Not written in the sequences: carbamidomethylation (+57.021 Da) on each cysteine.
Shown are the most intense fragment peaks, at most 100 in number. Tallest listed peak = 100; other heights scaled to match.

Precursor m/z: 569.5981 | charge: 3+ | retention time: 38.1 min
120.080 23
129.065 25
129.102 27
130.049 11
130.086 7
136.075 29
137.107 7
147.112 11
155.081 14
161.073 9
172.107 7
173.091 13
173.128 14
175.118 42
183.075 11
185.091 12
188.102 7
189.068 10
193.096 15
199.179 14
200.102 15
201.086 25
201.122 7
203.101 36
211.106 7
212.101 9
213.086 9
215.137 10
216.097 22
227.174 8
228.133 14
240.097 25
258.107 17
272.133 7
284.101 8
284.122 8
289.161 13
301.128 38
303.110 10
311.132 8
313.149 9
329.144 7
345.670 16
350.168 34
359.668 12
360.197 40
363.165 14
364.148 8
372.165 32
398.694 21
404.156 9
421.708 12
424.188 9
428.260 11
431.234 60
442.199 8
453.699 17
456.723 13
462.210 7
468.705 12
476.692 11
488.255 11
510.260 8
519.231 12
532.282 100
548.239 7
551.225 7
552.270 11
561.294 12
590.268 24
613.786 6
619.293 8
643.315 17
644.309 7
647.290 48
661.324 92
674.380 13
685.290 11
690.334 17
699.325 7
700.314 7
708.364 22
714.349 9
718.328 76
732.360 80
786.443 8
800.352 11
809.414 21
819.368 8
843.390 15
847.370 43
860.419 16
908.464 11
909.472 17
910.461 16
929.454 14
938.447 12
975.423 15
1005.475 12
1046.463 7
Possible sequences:
* YHAFAGAEQAETAANR - almost certain
Molecular formula: C73H107N23O25
Calculated mass: 1705.7808 Da
Error: -4.9 ppm
Matched intensity: 59%
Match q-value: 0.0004
Peptide ends: one end was not made by the enzyme
Residues whose order the peaks leave open: Y1-H2
Labelled peaks:
y5	532.282
y6	661.324
y7	732.360
b7	718.328
y4	431.234
b6	647.290
b8	847.370
y1	175.118
y3	360.197
b2	301.128
b3	372.165
imm(Y)	136.075
int(AG)	129.065
int(AE)	201.086
int(EQ-18)	240.097
b5	590.268
imm(F)	120.080
y6-18	643.315
a7	690.334
int(EQ)	258.107
y8	860.419
y8-17	843.390
int(QA)	200.102
b9	975.423
int(TA-18)	155.081
y2	289.161
int(TA)	173.091
b4	519.231
b7^2+	359.668
y8-18^2+	421.708
int(AE-18)	183.075
y7-18	714.349
b8^2+	424.188
int(AEQ-18)	311.132
a6	619.293
b7-18	700.314
y2-17	272.133
int(QA-28)	172.107
b10	1046.463
int(AEQ)	329.144

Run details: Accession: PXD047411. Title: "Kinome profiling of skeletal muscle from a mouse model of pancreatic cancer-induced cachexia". The sample was sourced from Mus musculus. Digested with trypsin. The spectra come from Q Exactive HF, and fragmentation was by HCD.